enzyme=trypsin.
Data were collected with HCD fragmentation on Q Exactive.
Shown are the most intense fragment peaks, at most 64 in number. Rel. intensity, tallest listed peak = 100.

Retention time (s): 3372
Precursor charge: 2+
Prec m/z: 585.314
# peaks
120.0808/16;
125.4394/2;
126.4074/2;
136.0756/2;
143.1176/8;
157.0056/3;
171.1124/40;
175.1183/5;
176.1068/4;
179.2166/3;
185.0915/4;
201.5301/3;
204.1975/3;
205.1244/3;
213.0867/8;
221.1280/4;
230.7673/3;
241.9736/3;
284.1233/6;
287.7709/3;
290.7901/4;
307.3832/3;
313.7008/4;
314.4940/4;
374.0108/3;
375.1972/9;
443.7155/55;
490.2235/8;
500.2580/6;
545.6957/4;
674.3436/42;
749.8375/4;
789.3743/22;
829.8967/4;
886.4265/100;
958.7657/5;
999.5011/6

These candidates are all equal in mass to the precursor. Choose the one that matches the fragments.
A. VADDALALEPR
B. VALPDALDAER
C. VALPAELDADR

VALPDALDAER, option B.

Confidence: near certain, 99%
Fragment ions:
175.12: y1
375.20: y3
490.22: y4
674.34: y6
789.37: y7
886.43: y8
443.72: y8++
999.50: y9
500.26: y9++
171.11: b2
143.12: a2
185.09: internal PD-CO
213.09: internal PD
284.12: internal PDA